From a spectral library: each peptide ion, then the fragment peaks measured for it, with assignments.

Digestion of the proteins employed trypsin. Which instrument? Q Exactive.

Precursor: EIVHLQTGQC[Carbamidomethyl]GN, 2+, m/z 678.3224
* 173.0556 Th / 93 <y2-NH3>
* 175.1187 Th / 34
* 186.0873 Th / 31 <int GQ>
* 187.0718 Th / 19
* 190.0642 Th / 20 <int C[Carbamidomethyl]G-CO>
* 190.0823 Th / 58 <y2>
* 197.1283 Th / 20
* 215.1392 Th / 55 <a2>
* 218.0594 Th / 79 <int C[Carbamidomethyl]G>
* 225.1707 Th / 15
* 235.1439 Th / 15
* 237.1340 Th / 14 <int VH>
* 238.0832 Th / 23
* 243.1335 Th / 23 <b2>
* 251.1488 Th / 27 <int HL>
* 255.1108 Th / 12
* 258.1081 Th / 24
* 262.1396 Th / 14
* 265.1181 Th / 17
* 270.1922 Th / 14
* 287.1352 Th / 21 <int QTG>
* 322.1869 Th / 85
* 332.1021 Th / 27 <y3-H2O>
* 333.0854 Th / 36 <y3-NH3>
* 346.1207 Th / 15 <int GQC[Carbamidomethyl]>
* 350.1124 Th / 100 <y3>
* 350.2185 Th / 18 <int IVH>
* 361.1973 Th / 15
* 379.2105 Th / 23 <int HLQ>
* 421.7295 Th / 14
* 433.2520 Th / 19
* 451.2665 Th / 20 <a4>
* 460.1597 Th / 13 <y4-H2O>
* 461.2500 Th / 44 <b4-H2O>
* 462.2465 Th / 16
* 477.2392 Th / 12
* 479.2617 Th / 88 <b4>
* 508.2746 Th / 14
* 546.3348 Th / 12
* 564.3489 Th / 25 <a5>
* 574.3361 Th / 30 <b5-H2O>
* 592.3468 Th / 84 <b5>
* 605.3315 Th / 65
* 606.4188 Th / 42
* 609.3693 Th / 12
* 633.2692 Th / 26
* 665.3359 Th / 13
* 702.3958 Th / 39 <b6-H2O>
* 703.3887 Th / 20
* 720.4038 Th / 60 <b6>
* 785.4222 Th / 13
* 798.3959 Th / 34
* 803.4368 Th / 31 <b7-H2O>
* 821.4496 Th / 31 <b7>
* 846.4264 Th / 16
* 860.4719 Th / 25
* 877.4871 Th / 15
* 878.4819 Th / 40
* 879.4728 Th / 12
* 895.4973 Th / 27
* 934.4785 Th / 16
* 988.5173 Th / 15 <b9-H2O>
* 989.5061 Th / 14 <b9-NH3>
* 1006.5314 Th / 52 <b9>
Reliability: firm, 99%

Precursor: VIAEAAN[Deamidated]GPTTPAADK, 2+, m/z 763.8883
* 155.0813 Th / 4 <int GP>
* 166.1139 Th / 6
* 169.0968 Th / 5 <int PA>
* 173.0916 Th / 13 <int AE-CO>
* 175.1192 Th / 10
* 185.1286 Th / 8 <int IA>
* 185.1647 Th / 83 <a2>
* 187.1443 Th / 9
* 201.0867 Th / 41 <int AE>
* 209.8938 Th / 7
* 213.1595 Th / 64 <b2>
* 226.1191 Th / 6
* 239.1746 Th / 6
* 240.1352 Th / 5 <int PAA>
* 242.1506 Th / 4
* 262.1396 Th / 12 <y2>
* 272.1235 Th / 40 <int AEA>
* 282.1442 Th / 5 <int PTT-H2O>
* 284.1962 Th / 30 <b3>
* 288.2027 Th / 5
* 300.1560 Th / 6 <int PTT>
* 314.1709 Th / 9 <int IAE>
* 315.1680 Th / 7 <y3-H2O>
* 333.1754 Th / 13 <y3>
* 343.1571 Th / 11
* 343.2018 Th / 5
* 355.1601 Th / 18 <int PAAD>
* 371.1947 Th / 10 <int TTPA>
* 375.0814 Th / 4
* 376.2201 Th / 4
* 385.2075 Th / 9 <int IAEA>
* 400.7112 Th / 5 <y8++>
* 413.2391 Th / 12 <b4>
* 414.2369 Th / 6
* 439.2551 Th / 5
* 442.2299 Th / 5
* 454.1918 Th / 6
* 472.2040 Th / 6
* 483.2551 Th / 8 <y5-H2O>
* 484.2747 Th / 6 <b5>
* 488.7166 Th / 7
* 501.2658 Th / 100 <y5>
* 543.2346 Th / 5
* 602.3134 Th / 13 <y6>
* 713.3370 Th / 4
* 759.7109 Th / 4
* 765.7103 Th / 26
* 800.4151 Th / 26 <y8>
* 839.4352 Th / 4
* 857.4351 Th / 60 <y9>
* 859.4299 Th / 5
* 899.8976 Th / 4
* 954.4526 Th / 5 <y10-H2O>
* 959.4014 Th / 5
* 972.4611 Th / 55 <y10>
* 979.5235 Th / 7
* 1025.4889 Th / 7 <y11-H2O>
* 1043.4952 Th / 38 <y11>
* 1114.5378 Th / 22 <y12>
* 1225.5551 Th / 5
* 1243.5692 Th / 6 <y13>
* 1291.7015 Th / 4
* 1312.5618 Th / 6
* 1314.6140 Th / 13 <y14>
Reliability: firm, 99%